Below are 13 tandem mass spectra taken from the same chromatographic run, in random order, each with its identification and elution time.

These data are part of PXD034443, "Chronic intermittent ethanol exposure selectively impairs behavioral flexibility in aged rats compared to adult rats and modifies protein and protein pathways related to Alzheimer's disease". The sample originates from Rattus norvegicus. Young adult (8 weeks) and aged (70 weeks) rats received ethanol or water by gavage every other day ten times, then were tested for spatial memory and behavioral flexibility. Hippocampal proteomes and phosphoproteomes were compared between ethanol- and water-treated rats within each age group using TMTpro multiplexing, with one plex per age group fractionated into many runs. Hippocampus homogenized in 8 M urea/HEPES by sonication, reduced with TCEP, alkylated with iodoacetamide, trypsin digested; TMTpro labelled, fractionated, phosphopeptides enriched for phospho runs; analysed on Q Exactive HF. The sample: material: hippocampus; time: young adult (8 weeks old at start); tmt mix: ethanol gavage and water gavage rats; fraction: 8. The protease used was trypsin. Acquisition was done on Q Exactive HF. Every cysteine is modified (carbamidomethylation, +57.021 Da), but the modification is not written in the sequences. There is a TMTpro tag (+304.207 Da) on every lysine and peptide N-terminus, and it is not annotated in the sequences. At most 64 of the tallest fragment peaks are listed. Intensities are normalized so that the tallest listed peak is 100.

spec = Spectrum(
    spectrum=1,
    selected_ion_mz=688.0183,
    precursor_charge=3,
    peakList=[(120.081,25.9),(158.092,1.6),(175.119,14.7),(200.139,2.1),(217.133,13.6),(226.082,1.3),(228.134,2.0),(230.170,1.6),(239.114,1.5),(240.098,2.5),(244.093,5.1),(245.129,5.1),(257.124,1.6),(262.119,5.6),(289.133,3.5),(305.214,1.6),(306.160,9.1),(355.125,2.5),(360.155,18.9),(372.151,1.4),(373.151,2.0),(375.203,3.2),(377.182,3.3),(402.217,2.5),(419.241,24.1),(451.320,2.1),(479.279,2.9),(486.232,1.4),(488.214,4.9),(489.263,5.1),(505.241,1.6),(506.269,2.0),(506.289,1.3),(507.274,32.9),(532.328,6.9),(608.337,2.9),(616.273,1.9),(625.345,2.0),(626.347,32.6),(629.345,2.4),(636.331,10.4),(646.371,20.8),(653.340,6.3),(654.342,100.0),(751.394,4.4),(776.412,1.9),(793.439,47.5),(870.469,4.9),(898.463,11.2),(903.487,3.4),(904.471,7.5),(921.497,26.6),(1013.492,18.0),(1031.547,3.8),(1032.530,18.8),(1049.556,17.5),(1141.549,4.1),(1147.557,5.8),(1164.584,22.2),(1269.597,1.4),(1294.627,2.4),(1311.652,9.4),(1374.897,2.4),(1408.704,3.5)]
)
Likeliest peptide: DSFPFDQQFNILMR
Conf.: 99%
Peak assignments:
654.342,b3
793.439,y6
507.274,b2
626.347,a3
921.497,y7
120.081,immonium F
419.241,y3
1164.584,y9
646.371,y5
360.155,internal PFD
1032.530,y8-17
1013.492,b6
1049.556,y8
175.119,y1
217.133,internal FP-28
898.463,b5
636.331,b3-18
1311.652,y10
306.160,y2
904.471,y7-17
532.328,y4
1147.557,y9-17
262.119,internal FN
245.129,internal FP
244.093,internal DQ
489.263,b2-18
870.469,a5
488.214,internal PFDQ
751.394,b4
1141.549,b7
289.133,y2-17
1408.704,y11
375.203,internal FNI
479.279,a2
402.217,y3-17
629.345,y5-17
1294.627,y10-17
200.139,internal NI-28
228.134,internal NI
616.273,internal PFDQQ
776.412,y6-17
158.092,y1-17
257.124,internal QQ
305.214,cleaved tag
372.151,internal DQQ
1269.597,b8
Eluted at 104.5 min

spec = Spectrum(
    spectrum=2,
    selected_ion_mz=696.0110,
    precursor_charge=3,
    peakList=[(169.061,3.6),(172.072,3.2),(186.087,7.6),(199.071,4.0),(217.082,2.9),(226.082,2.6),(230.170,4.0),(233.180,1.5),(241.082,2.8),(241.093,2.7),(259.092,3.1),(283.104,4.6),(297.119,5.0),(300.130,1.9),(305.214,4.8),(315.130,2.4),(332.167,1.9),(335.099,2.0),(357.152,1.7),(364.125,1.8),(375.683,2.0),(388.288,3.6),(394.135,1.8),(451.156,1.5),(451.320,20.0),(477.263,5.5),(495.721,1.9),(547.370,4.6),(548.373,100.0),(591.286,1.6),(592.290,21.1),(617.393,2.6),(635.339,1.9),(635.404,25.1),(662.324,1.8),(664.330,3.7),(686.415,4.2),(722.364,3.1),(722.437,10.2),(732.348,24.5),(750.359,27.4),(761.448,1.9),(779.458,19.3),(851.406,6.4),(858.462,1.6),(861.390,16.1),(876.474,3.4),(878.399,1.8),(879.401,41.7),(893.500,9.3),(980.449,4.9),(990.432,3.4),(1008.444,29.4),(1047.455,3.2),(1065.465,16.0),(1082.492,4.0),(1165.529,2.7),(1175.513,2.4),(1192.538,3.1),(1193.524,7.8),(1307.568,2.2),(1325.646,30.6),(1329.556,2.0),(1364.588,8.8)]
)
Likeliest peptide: GDDASEEGQNGSSPK
Conf.: 99%
Peak assignments:
548.373,y2
879.401,b6
1008.444,b7
750.359,b5
635.404,y3
732.348,b5-18
592.290,b3
451.320,y1
779.458,y5
861.390,b6-18
1065.465,b8
722.437,y4
893.500,y6
1364.588,b11
1193.524,b9
186.087,internal GQ
851.406,a6
477.263,b2
297.119,internal EGQ-18
980.449,a7
305.214,cleaved tag
199.071,internal SE-18
990.432,b7-18
876.474,y6-17
1047.455,b8-18
172.072,internal NG
259.092,internal EE
722.364,a5
217.082,internal SE
241.082,internal EE-18
1165.529,a9
617.393,y3-18
1175.513,b9-18
315.130,internal EGQ
1307.568,b10
761.448,y5-18
300.130,internal GQN
357.152,internal GQNG
Eluted at 33.2 min

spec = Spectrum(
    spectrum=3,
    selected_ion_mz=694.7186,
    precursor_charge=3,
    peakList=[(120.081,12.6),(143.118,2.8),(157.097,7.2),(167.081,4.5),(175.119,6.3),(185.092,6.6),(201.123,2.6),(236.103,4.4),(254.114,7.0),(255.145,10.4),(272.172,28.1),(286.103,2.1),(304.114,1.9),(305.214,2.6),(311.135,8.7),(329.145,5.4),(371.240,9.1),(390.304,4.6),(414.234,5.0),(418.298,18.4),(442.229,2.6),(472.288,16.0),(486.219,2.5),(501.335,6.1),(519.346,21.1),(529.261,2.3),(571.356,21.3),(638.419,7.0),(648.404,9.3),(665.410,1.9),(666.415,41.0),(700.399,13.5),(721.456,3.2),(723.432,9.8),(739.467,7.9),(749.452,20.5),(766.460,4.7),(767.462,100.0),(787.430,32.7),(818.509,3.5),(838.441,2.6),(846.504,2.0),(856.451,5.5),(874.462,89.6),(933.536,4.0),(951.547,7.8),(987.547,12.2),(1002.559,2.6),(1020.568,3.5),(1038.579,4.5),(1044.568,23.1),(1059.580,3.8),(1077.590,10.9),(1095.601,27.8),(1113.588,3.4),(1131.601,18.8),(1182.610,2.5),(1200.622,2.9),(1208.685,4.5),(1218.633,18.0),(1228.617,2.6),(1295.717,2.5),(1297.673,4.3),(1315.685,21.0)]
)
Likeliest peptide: ITFTPSSGISSEVTVPR
Conf.: 99%
Peak assignments:
767.462,b4
874.462,y8
666.415,b3
787.430,y7
272.172,y2
1095.601,b8
1044.568,y10
571.356,y5
519.346,b2
1315.685,y13
749.452,b4-18
1131.601,y11
418.298,b1
1218.633,y12
472.288,y4
700.399,y6
120.081,immonium F
987.547,y9
1077.590,b8-18
255.145,y2-17
648.404,b3-18
371.240,y3
739.467,a4
951.547,b6
157.097,internal PS-28
638.419,a3
185.092,internal PS
175.119,y1
501.335,b2-18
856.451,y8-18
329.145,internal PSSG
390.304,a1
167.081,internal PS-18
1038.579,b7
1208.685,b9
1297.673,y13-18
933.536,b6-18
1020.568,b7-18
1113.588,y11-18
1200.622,y12-18
201.123,internal IS
305.214,cleaved tag
442.229,internal PSSGI
1295.717,b10
529.261,internal PSSGIS
286.103,internal SSE-18
846.504,b5-18
304.114,internal SSE
Eluted at 88.6 min

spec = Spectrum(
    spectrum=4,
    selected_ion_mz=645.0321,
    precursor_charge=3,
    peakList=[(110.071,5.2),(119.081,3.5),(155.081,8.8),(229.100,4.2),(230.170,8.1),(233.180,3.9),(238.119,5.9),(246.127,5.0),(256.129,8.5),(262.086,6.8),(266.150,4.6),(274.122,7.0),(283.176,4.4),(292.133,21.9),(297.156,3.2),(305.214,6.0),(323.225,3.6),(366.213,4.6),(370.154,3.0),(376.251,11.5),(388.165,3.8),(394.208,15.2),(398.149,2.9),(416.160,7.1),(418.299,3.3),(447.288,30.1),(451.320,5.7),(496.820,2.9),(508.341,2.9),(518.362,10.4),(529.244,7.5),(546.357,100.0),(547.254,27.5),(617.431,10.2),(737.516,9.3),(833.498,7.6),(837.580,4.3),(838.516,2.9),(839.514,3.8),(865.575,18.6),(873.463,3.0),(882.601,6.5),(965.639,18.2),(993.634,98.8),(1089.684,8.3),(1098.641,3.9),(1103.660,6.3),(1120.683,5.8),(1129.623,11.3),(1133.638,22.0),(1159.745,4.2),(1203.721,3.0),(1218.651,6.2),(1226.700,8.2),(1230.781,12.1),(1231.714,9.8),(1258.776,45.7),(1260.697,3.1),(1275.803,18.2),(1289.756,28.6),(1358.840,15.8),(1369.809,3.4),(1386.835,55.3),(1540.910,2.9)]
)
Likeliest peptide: KQQPPAQPGTCI
Conf.: 99%
Peak assignments:
993.634,b3
1386.835,b7
1258.776,b6
547.254,y5
292.133,y2
865.575,b2
965.639,a3
1358.840,a7
394.208,internal QPPA
1230.781,a6
737.516,b1
256.129,internal PGT
529.244,y5-18
416.160,internal PGTC
274.122,y2-18
305.214,cleaved tag
238.119,internal PGT-18
266.150,internal PPA
837.580,a2
1369.809,b7-17
297.156,internal PAQ
1540.910,b9
Eluted at 52.7 min

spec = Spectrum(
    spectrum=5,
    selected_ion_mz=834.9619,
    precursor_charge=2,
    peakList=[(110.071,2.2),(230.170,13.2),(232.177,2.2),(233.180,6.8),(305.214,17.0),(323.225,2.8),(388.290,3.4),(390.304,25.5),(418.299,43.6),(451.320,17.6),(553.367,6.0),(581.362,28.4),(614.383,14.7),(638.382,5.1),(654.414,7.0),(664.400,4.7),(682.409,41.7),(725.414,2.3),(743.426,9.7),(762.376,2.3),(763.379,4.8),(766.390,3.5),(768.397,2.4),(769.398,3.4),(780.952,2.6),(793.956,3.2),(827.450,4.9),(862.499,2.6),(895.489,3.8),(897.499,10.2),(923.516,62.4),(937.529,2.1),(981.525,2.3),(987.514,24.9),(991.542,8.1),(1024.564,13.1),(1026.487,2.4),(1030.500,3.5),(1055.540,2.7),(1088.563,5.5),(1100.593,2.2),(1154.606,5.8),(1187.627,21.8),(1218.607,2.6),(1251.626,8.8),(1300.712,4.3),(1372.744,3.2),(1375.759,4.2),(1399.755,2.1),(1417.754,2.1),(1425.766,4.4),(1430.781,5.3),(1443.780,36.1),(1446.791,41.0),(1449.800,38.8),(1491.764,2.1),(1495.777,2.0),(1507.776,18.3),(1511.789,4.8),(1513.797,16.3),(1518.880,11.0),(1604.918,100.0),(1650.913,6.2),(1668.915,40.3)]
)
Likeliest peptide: IYTPM[Oxidation]EYK
Conf.: 99%
Peak assignments:
923.516,y5-64
418.299,b1
682.409,b3
1668.915,prec
581.362,b2
390.304,a1
987.514,y5
1187.627,y7-64
451.320,y1
305.214,cleaved tag
614.383,y2
1024.564,y6-64
743.426,y3
1251.626,y7
991.542,b6-64
654.414,a3
553.367,a2
1154.606,b7-64
1088.563,y6
664.400,b3-18
1055.540,b6
1218.607,b7
862.499,b5-64
725.414,y3-18
Eluted at 67.7 min

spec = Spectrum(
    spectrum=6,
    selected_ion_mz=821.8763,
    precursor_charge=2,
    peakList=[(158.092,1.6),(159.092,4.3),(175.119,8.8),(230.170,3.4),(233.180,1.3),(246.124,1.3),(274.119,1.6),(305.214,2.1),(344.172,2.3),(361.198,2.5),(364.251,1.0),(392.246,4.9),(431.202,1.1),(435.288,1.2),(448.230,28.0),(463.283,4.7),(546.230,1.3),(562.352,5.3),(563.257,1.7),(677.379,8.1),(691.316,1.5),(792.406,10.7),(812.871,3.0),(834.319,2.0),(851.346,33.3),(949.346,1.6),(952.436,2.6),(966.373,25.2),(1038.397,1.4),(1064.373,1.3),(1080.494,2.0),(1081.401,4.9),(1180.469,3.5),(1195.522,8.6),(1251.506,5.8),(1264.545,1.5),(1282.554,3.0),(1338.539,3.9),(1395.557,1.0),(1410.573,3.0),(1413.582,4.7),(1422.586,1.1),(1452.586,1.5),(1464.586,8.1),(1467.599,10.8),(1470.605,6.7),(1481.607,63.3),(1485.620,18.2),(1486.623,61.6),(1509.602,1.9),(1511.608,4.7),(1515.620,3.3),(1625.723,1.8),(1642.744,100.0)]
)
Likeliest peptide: SAVDDCQDSWR
Conf.: 99%
Peak assignments:
1642.744,prec
851.346,y6
448.230,y3
966.373,y7
792.406,b5
175.119,y1
1195.522,b8
677.379,b4
1251.506,y10
562.352,b3
1081.401,y8
392.246,b1
463.283,b2
159.092,immonium W
1180.469,y9
1282.554,b9
812.871,prec-18^2
952.436,b6
361.198,y2
344.172,y2-17
305.214,cleaved tag
1080.494,b7
834.319,y6-17
563.257,y4
158.092,y1-17
949.346,y7-17
1264.545,b9-18
691.316,y5
546.230,y4-17
1064.373,y8-17
435.288,a2
431.202,y3-17
364.251,a1
Eluted at 45.9 min

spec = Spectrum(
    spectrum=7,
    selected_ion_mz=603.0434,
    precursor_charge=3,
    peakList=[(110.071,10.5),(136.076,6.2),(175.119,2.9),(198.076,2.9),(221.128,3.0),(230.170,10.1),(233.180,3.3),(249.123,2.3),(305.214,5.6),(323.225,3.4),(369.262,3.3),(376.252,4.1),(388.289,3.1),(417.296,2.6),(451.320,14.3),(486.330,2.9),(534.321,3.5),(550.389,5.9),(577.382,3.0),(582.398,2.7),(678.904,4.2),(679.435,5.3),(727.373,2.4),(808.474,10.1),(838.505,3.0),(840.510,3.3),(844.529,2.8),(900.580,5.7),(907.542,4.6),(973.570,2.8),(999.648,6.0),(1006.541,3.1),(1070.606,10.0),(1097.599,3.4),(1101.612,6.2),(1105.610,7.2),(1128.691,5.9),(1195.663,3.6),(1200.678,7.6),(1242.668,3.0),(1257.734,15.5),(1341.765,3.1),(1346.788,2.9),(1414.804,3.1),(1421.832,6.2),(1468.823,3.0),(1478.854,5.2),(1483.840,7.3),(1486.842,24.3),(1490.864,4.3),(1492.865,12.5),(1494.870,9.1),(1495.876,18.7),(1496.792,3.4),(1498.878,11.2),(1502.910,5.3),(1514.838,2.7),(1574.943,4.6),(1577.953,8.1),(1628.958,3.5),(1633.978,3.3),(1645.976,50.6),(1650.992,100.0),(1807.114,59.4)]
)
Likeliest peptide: KYVEEVK
Conf.: 99%
Peak assignments:
1807.114,prec
1257.734,b5
451.320,y1
808.474,y4
1070.606,y6
136.076,immonium Y
999.648,b3
550.389,y2
1128.691,b4
900.580,b2
305.214,cleaved tag
679.435,y3
907.542,y5
678.904,b6^2
369.262,b1^2
Eluted at 52.7 min

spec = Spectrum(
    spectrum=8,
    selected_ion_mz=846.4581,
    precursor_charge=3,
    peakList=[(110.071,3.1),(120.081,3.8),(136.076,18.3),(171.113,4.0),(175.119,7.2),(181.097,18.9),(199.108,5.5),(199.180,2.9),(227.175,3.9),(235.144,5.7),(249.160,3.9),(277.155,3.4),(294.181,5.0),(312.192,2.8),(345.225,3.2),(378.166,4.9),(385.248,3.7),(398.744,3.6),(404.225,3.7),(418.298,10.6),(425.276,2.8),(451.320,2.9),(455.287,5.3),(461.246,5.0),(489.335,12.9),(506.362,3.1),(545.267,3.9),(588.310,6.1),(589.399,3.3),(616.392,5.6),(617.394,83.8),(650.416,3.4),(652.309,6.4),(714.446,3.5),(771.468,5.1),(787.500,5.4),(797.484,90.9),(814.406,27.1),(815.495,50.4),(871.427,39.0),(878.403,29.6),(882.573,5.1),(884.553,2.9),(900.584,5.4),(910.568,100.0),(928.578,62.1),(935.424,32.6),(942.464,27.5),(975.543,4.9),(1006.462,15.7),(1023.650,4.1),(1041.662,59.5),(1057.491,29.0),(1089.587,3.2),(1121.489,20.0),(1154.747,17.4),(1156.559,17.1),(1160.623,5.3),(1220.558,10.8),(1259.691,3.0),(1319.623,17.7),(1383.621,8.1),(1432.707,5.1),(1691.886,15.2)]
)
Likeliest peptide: IAQPTLLLYVDAGPETM[Oxidation]TQR
Conf.: 99%
Peak assignments:
910.568,b6-18
797.484,b5-18
617.394,b3
928.578,b6
1041.662,b7
815.495,b5
871.427,y8-64
935.424,y8
878.403,y7
1057.491,y10-64
942.464,y9-64
814.406,y7-64
1121.489,y10
181.097,internal PT-18
136.076,immonium Y
1319.623,y12-64
1154.747,b8
1156.559,y11-64
1006.462,y9
489.335,b2
1220.558,y11
418.298,b1
1383.621,y12
175.119,y1
652.309,y5
588.310,y5-64
199.108,internal PT
787.500,a5
900.584,a6
1432.707,y13-64
294.181,internal PTL-18
378.166,internal YVD
1023.650,b7-18
171.113,internal PT-28
227.175,internal LL
249.160,internal LY-28
404.225,y3
714.446,b4
277.155,internal LY
589.399,a3
199.180,internal LL-28
312.192,internal PTL
425.276,internal PTLL
Eluted at 99.8 min

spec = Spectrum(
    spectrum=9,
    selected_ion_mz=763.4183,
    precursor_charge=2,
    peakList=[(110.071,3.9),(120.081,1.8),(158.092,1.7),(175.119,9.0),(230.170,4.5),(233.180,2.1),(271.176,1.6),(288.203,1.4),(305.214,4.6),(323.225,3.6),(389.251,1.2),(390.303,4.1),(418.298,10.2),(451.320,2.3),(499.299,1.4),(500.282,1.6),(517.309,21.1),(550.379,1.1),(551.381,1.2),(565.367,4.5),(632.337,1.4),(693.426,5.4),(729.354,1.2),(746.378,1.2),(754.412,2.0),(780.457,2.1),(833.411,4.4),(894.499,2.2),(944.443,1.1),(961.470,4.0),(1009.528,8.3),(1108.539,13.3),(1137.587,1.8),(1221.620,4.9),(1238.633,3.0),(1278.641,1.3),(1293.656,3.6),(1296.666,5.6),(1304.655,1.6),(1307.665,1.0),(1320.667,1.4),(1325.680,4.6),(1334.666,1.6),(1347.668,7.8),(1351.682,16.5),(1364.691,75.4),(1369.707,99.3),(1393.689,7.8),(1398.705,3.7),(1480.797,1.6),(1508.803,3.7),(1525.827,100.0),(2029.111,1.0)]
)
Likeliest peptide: LFQSNDQTLR
Conf.: 99%
Peak assignments:
1525.827,prec
517.309,y4
1108.539,y9
418.298,b1
175.119,y1
1009.528,b6
693.426,b3
305.214,cleaved tag
565.367,b2
833.411,y7
390.303,a1
961.470,y8
1238.633,b8
894.499,b5
780.457,b4
754.412,prec-18^2
1137.587,b7
120.081,immonium F
158.092,y1-17
271.176,y2-17
500.282,y4-17
288.203,y2
499.299,y4-18
632.337,y5
729.354,y6-17
389.251,y3
746.378,y6
944.443,y8-17
Eluted at 66.4 min

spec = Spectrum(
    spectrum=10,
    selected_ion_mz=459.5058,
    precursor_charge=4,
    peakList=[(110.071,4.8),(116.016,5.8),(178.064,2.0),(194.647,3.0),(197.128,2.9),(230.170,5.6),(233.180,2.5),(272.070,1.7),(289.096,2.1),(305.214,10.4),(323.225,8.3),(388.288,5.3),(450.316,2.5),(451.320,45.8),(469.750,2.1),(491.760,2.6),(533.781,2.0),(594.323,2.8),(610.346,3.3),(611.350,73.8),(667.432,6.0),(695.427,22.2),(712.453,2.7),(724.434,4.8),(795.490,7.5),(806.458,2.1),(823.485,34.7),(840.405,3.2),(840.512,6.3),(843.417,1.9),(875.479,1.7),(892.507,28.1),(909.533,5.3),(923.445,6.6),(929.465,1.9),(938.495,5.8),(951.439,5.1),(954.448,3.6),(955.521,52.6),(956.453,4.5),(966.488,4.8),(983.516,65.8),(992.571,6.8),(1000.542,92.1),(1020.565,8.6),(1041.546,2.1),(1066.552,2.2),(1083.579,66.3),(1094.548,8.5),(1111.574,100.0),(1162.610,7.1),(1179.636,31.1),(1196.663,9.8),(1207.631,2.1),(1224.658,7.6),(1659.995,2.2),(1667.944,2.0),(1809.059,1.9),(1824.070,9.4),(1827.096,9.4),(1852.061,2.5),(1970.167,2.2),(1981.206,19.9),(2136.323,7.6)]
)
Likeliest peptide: RPHQCQICK
Conf.: 99%
Peak assignments:
1111.574,b6
611.350,y2
1083.579,a6
983.516,b5
955.521,a5
451.320,y1
823.485,b4
695.427,b3
305.214,cleaved tag
1196.663,a7
1094.548,b6-17
1224.658,b7
795.490,a4
667.432,a3
110.071,immonium H
966.488,b5-17
724.434,y3
594.323,y2-17
289.096,internal QC
806.458,b4-17
1207.631,b7-17
Eluted at 27.4 min

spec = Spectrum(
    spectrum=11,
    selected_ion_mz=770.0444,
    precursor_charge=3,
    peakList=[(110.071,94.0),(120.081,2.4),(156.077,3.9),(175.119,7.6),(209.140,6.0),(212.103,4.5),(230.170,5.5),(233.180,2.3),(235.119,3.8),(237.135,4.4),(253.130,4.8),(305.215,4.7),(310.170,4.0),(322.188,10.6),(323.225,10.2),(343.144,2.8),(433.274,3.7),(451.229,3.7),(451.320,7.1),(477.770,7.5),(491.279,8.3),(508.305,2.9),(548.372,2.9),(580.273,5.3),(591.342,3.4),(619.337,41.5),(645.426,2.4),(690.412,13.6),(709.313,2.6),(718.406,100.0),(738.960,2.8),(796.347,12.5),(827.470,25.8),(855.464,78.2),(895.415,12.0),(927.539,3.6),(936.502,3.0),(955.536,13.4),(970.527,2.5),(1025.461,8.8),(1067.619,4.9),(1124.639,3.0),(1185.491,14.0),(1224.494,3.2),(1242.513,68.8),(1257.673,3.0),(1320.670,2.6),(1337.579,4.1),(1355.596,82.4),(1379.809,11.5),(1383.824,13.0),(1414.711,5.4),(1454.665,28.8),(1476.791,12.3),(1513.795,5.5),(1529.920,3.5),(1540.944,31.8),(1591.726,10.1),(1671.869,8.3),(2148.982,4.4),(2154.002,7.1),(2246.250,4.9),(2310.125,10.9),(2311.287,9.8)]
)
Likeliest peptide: GEQVHVLGCEVSEEEFR
Conf.: 99%
Peak assignments:
718.406,b4
110.071,immonium H
855.464,b5
619.337,b3
827.470,a5
690.412,a4
796.347,y6
895.415,y7
322.188,y2
491.279,b2
175.119,y1
477.770,b6^2
209.140,internal VH-28
580.273,y4
1067.619,b7
305.215,cleaved tag
237.135,internal VH
1337.579,y11-17
451.229,y3
591.342,a3
1224.494,y10-17
1124.639,b8
709.313,y5
120.081,immonium F
Eluted at 66.4 min

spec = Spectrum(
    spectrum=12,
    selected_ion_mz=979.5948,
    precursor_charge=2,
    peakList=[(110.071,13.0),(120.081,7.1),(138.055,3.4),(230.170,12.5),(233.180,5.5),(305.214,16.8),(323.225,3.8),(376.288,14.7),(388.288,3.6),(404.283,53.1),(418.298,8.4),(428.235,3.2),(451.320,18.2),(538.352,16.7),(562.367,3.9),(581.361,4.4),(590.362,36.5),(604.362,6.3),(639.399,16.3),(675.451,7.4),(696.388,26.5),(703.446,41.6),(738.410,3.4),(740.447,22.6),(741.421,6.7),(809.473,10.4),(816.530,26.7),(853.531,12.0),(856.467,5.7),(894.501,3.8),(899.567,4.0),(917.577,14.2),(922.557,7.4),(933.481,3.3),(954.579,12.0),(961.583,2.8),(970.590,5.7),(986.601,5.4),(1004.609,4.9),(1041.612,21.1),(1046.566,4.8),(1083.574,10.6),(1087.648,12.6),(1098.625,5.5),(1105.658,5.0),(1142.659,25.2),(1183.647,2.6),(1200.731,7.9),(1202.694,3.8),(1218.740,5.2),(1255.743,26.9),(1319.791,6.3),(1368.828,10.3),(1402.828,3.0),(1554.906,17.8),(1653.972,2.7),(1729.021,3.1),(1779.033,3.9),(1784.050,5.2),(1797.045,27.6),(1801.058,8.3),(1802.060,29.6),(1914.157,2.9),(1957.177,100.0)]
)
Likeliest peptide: VWILTSTLTTSK
Conf.: 99%
Peak assignments:
404.283,b1
703.446,b3
590.362,b2
1255.743,y9
816.530,b4
1142.659,y8
740.447,y4
1041.612,y7
451.320,y1
1554.906,y11
305.214,cleaved tag
538.352,y2
639.399,y3
376.288,a1
917.577,b5
1087.648,b7-18
853.531,y5
954.579,y6
1368.828,y10
1200.731,b8-18
675.451,a3
1319.791,b9
970.590,prec-18^2
986.601,b6-18
1218.740,b8
1105.658,b7
1004.609,b6
899.567,b5-18
562.367,a2
1402.828,b10-18
Eluted at 101.6 min

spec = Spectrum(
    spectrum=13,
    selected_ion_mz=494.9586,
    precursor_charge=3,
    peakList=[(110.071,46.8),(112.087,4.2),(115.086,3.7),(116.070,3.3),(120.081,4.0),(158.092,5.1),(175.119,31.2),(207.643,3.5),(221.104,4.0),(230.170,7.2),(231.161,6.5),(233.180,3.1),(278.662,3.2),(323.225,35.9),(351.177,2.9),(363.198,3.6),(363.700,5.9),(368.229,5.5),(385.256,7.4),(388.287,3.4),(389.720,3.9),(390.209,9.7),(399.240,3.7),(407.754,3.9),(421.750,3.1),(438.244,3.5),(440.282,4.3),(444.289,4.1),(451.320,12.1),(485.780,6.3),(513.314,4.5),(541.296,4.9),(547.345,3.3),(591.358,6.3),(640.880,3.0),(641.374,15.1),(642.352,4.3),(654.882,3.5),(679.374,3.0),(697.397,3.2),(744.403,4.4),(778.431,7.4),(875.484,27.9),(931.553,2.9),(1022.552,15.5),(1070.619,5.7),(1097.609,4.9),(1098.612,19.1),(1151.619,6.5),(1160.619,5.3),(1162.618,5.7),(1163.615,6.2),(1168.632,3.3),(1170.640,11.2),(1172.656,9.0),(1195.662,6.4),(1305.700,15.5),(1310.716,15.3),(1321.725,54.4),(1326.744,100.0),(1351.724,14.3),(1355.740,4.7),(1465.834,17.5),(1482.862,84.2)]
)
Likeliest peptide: RFPHQQPLR
Conf.: 99%
Peak assignments:
1482.862,prec
110.071,immonium H
175.119,y1
875.484,y7
1098.612,b6
1022.552,y8
641.374,y5
778.431,y6
385.256,y3
231.161,b1^2
1195.662,b7
591.358,b2-17
485.780,b5^2
1070.619,a6
368.229,y3-17
158.092,y1-17
541.296,b6-17^2
513.314,y4
112.087,immonium R-17
120.081,immonium F
389.720,y6^2
654.882,b8^2
438.244,y7^2
421.750,b4^2
Eluted at 29.3 min